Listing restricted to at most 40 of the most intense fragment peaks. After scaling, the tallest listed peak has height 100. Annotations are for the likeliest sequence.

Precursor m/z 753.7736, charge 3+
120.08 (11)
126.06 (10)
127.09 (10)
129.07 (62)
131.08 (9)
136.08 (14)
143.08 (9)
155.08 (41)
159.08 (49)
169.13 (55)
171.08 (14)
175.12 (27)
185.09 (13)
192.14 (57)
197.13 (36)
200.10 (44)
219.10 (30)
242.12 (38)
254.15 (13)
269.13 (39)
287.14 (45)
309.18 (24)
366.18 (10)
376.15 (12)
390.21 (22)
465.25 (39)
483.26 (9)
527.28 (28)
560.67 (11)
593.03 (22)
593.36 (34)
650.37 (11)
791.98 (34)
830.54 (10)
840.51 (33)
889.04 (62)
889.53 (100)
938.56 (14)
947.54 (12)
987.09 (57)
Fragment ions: 120.08 imm. F; 129.07 b2; 131.08 AS-CO internal; 143.08 AA internal; 159.08 AS internal; 169.13 PV-CO internal; 175.12 y1; 185.09 SP internal; 197.13 PV internal; 200.10 b3; 269.13 b4-H2O; 287.14 b4; 366.18 b5-H2O; 390.21 y4; 465.25 b6-H2O; 483.26 b6; 650.37 y6; 791.98 y15 2+; 840.51 y16 2+; 889.04 y17 2+; 889.53 y17 2+ 13C; 938.56 y18 2+; 947.54 y9; 987.09 y19 2+
Rank 1: GAASPVPPPLVRVAPSLFLGSAR (0.99)
PTMs: none
Calculated monoisotopic mass: 2258.2899 Da
Precursor mass error: +4.0 ppm
Explained intensity: 69%
Cleavages seen: 11 of 22
From protein: Dual specificity phosphatase 28 (DUSP28, Q4G0W2)
Location: 10-32
Neutral mass: 2258.299 Da

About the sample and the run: Sample origin: Homo sapiens. The protease used was trypsin. Frag. method: HCD.